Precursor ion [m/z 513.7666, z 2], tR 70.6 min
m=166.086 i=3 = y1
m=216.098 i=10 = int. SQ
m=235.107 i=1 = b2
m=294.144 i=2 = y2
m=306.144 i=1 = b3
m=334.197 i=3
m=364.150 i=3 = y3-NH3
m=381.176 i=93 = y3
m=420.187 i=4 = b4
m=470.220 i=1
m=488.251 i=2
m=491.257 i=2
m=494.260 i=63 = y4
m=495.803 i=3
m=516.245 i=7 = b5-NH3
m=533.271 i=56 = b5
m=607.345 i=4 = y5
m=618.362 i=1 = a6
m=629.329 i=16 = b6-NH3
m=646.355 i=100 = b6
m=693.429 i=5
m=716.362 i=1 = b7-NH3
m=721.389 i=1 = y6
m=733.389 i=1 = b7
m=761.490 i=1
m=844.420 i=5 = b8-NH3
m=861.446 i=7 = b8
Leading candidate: AYANIISQF (confidence 99%)
Modified residues: none | Monoisotopic mass: 1025.5182 Da | Precursor mass error: +0.4 ppm | Matched intensity: 96% | Cleavages seen: 7 of 8 | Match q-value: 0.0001 | Source protein: Multidrug and toxin extrusion protein 2 (SLC47A2, Q86VL8) | Observed mass: 1025.519 Da

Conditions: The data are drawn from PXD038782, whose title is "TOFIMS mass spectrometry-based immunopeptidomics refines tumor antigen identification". The analysed material came from Homo sapiens. Experimental condition: extract: HLA ligand immunoaffinity purification; method: Orbitrap Fusion Lumos DDA. Sample preparation did not include digestion with a protease. Ions fragmented via CID.